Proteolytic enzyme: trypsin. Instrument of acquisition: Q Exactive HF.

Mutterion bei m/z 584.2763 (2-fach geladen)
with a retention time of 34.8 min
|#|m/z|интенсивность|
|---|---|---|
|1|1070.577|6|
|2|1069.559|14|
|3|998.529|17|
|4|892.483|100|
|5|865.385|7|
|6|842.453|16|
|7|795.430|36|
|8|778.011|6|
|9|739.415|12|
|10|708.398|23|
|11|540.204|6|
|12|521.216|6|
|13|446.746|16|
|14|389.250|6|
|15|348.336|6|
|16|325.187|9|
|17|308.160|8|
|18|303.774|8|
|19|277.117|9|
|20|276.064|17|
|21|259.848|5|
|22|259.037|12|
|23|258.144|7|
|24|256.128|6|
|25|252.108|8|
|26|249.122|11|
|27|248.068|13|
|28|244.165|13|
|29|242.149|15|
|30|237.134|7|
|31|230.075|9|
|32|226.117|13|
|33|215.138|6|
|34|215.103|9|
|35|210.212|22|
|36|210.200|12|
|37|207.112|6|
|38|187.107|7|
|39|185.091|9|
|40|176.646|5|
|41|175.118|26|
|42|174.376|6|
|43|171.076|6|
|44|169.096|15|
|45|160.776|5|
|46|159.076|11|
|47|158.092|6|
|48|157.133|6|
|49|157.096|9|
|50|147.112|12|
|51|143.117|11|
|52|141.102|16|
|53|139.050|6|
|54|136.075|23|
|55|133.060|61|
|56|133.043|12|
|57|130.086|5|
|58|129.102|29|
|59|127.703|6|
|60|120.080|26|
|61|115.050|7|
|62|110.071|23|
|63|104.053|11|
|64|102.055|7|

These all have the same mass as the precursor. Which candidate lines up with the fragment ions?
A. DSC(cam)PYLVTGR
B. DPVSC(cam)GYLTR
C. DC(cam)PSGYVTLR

Answer: C, DC(cam)PSGYVTLR. b and y ions matched: 2 for A, 2 for B and 7 for C.

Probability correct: 0.98
Peak labels: 892.48 -> y_8; 795.43 -> y_7; 175.12 -> y_1; 708.40 -> y_6; 136.08 -> imm(Y); 276.06 -> b_2; 446.75 -> y_8^2; 248.07 -> a_2; 133.04 -> imm(C(cam)); 158.09 -> y_1-NH3; 389.25 -> y_3